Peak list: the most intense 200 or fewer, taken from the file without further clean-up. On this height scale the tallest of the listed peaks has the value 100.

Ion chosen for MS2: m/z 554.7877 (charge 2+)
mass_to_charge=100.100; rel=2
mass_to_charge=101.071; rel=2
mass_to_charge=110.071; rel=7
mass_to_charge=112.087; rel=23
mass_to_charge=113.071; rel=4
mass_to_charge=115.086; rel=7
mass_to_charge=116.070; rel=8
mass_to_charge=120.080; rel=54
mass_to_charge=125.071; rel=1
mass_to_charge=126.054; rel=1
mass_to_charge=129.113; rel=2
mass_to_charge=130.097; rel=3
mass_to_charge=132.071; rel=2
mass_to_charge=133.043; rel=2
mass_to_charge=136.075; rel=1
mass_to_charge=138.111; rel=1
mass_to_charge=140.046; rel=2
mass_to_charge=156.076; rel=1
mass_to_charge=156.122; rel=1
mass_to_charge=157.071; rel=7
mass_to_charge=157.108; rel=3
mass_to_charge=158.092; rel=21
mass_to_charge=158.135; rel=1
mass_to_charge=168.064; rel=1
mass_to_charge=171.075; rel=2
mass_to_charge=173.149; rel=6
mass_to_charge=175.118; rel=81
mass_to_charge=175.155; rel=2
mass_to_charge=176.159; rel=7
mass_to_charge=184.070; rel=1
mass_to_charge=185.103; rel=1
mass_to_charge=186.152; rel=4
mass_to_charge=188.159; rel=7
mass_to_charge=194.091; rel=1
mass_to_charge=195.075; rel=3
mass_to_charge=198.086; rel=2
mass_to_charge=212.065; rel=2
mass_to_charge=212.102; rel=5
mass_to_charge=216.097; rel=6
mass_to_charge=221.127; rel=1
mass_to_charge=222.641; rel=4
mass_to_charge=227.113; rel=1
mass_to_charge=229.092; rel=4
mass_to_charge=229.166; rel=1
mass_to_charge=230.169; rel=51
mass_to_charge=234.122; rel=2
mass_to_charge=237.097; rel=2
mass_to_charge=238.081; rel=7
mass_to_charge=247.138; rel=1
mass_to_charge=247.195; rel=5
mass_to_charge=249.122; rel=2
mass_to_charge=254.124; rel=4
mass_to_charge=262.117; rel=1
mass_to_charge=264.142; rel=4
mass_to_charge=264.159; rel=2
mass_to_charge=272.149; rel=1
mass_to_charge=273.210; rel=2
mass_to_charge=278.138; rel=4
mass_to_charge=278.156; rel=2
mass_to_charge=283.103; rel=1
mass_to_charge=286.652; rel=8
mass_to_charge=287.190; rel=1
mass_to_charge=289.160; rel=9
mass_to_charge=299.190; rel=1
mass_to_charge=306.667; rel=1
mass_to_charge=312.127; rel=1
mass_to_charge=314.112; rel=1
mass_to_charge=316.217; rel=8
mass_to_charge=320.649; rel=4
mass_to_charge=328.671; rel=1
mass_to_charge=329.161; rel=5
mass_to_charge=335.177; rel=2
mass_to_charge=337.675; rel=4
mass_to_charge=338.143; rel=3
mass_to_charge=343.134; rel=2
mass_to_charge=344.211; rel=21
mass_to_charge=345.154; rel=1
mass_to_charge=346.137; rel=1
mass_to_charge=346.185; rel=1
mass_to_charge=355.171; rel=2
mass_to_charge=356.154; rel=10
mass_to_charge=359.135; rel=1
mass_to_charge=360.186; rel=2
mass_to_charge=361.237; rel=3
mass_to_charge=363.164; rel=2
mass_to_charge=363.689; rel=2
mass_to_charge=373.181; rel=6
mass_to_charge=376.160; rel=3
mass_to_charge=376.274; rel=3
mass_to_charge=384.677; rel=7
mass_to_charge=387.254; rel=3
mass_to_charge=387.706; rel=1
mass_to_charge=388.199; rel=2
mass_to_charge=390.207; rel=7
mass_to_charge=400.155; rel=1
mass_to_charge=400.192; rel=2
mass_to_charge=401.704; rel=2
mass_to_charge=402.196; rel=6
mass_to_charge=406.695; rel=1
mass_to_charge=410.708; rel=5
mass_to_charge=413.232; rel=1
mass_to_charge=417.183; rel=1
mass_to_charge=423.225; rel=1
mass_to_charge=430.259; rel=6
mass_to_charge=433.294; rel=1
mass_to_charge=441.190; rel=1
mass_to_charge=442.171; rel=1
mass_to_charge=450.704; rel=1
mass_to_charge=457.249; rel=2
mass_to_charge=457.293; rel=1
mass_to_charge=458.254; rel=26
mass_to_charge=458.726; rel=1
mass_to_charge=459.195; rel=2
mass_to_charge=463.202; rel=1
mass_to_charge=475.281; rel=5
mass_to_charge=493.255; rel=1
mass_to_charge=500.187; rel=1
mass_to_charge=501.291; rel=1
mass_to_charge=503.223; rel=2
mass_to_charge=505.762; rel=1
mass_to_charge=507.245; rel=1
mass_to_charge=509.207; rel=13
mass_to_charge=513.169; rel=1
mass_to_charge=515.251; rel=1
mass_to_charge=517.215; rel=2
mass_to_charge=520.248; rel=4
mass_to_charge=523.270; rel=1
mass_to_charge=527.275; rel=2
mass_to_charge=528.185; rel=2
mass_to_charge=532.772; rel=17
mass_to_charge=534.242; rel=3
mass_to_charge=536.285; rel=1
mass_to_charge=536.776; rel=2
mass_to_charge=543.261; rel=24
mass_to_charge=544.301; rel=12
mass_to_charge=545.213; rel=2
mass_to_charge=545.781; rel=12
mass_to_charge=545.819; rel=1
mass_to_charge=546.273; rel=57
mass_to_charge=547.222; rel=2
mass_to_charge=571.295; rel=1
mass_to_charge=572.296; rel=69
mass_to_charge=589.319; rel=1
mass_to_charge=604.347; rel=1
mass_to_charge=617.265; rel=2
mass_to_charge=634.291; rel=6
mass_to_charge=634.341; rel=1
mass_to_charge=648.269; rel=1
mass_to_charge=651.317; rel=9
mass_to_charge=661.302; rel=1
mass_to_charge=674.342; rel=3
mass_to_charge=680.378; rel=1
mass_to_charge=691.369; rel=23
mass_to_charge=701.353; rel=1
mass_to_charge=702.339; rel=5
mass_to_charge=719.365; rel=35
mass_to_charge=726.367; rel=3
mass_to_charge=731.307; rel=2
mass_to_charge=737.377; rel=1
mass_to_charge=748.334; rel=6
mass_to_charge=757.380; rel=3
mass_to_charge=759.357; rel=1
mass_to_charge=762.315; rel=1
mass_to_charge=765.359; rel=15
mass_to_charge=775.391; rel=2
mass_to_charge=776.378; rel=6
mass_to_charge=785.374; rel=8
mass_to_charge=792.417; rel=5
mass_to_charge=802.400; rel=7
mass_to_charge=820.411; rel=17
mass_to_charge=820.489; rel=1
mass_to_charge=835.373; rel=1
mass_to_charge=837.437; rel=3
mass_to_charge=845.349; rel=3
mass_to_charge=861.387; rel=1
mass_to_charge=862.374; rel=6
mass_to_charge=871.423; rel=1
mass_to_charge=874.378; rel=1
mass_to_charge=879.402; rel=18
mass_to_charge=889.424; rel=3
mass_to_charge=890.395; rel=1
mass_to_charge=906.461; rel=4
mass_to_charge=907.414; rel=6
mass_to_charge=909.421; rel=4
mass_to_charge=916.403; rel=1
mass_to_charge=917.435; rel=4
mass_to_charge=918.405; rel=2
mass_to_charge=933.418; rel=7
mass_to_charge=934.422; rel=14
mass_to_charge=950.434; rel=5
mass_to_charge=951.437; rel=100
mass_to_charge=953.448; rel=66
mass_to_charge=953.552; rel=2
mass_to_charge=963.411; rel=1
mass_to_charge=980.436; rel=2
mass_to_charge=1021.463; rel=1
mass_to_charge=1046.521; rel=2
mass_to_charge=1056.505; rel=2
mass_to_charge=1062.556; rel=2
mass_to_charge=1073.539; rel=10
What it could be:
* (tmt)-NNNFTNR 99%
PTMs: a TMT 6/10/11-plex tag on the N-terminus; Calculated monoisotopic mass: 1107.5624 Da; Explained intensity: 50%; Bond coverage: 6 of 6; Protein: Protein DD3-3 (NEMVEDRAFT_v1g100529, A7S197); Observed mass: 1107.561 Da; Residues whose order the peaks leave open: none
Interpreted peaks:
* 175.12 = y1
* 289.16 = y2
* 390.21 = y3
* 651.32 = y5
* 765.36 = y6
* 344.21 = b1
* 458.25 = b2
* 572.30 = b3
* 719.37 = b4
* 820.41 = b5
* 157.11 = y1-H2O
* 158.09 = y1-NH3
* 373.18 = y3-NH3
* 520.25 = y4-NH3
* 634.29 = y5-NH3
* 748.33 = y6-NH3
* 701.35 = b4-H2O
* 702.34 = b4-NH3
* 802.40 = b5-H2O
* 917.44 = b6-NH3
* 316.22 = a1
* 430.26 = a2
* 544.30 = a3
* 691.37 = a4
* 792.42 = a5
* 545.78 = precursor-H2O^2+
* 546.27 = precursor-NH3^2+
* 198.09 = int(TN-H2O)
* 216.10 = int(TN)
* 221.13 = int(FT-CO)
* 229.09 = int(NN)
* 234.12 = int(NF-CO)
* 249.12 = int(FT)
* 262.12 = int(NF)
* 345.15 = int(NFT-H2O)
* 363.16 = int(NFT)
* 376.16 = int(NNF)
* 112.09 = imm R-NH3
* 120.08 = imm F
* 129.11 = imm R
* 230.17 = tag ion

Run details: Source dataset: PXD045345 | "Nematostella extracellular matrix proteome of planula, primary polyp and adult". Taxonomy: Nematostella vectensis. Sample conditions: material: decellularized mesoglea (extracellular matrix). For digestion, trypsin was used. Acquisition was done on Q Exactive.